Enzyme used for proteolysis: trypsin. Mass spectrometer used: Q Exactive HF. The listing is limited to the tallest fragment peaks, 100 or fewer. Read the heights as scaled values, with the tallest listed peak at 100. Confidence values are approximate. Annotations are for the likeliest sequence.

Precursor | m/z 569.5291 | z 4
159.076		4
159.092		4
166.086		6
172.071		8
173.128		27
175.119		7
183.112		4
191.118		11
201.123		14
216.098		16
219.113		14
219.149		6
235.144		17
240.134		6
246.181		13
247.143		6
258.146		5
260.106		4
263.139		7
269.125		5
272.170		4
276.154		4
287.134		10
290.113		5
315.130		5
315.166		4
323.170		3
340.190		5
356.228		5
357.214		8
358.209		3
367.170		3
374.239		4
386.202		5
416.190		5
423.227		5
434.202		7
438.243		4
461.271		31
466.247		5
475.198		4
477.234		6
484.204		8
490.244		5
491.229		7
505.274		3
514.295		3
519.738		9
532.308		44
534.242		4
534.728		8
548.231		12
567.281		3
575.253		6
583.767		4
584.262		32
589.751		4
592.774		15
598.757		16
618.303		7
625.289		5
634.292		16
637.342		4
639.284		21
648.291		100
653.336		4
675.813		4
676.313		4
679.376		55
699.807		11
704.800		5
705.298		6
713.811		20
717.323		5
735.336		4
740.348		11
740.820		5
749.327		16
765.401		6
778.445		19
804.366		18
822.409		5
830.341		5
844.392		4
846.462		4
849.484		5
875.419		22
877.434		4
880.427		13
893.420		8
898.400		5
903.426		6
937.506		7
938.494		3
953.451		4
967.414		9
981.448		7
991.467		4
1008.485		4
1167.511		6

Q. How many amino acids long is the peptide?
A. 22 residues in total.

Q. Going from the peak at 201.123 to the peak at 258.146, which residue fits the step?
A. Difference 57.023, in line with glycine (G) (residue mass 57.021).

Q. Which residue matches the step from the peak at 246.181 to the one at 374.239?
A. The residue matching the gap of 128.058 is glutamine (Q), residue mass 128.059.

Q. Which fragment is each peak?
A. 246.181: y2 +VK | 374.239: y3 +Q | 461.271: y4 +S | 532.308: y5 +A | 679.376: y6 +F | 340.190: y6^2 | 778.445: y7 +V | 849.484: y8 +A | 201.123: b2 +VT | 258.146: b3 +G | 844.392: b9 | 981.448: b10 +H | 491.229: b10^2 | 519.738: b11^2 +G | 1167.511: b12 +E | 584.262: b12^2 | 648.291: b13^2 +Q | 713.811: b14^2 +M | 749.327: b15^2 +A | 356.228: y3-H2O | 357.214: y3-NH3 | 514.295: y5-H2O | 183.112: b2-H2O | 240.134: b3-H2O | 575.253: b12-H2O^2 | 639.284: b13-H2O^2 | 704.800: b14-H2O^2 | 705.298: b14-NH3^2 | 740.820: b15-NH3^2 | 173.128: a2 | 953.451: a10 | 159.076: internal TG | 191.118: internal FA-CO | 216.098: internal SQ | 219.113: internal FA | 219.149: internal VF-CO | 247.143: internal VF | 260.106: internal QM | 269.125: internal ASQ-H2O | 287.134: internal ASQ | 315.130: internal GEQ | 315.166: internal SQV | 367.170: internal TGAH | 386.202: internal ASQV | 434.202: internal FASQ

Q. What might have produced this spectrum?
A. VTGAHTYGGHGEQMAVFASQVK
Match confidence: 99%
Alternative assignments: none close

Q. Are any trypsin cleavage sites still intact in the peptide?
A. No site was missed.

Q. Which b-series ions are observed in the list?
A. b2, b3, b9, b10, b11, b12, b13, b14 and b15.

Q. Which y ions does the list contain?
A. y2, y3, y4, y5, y6, y7 and y8.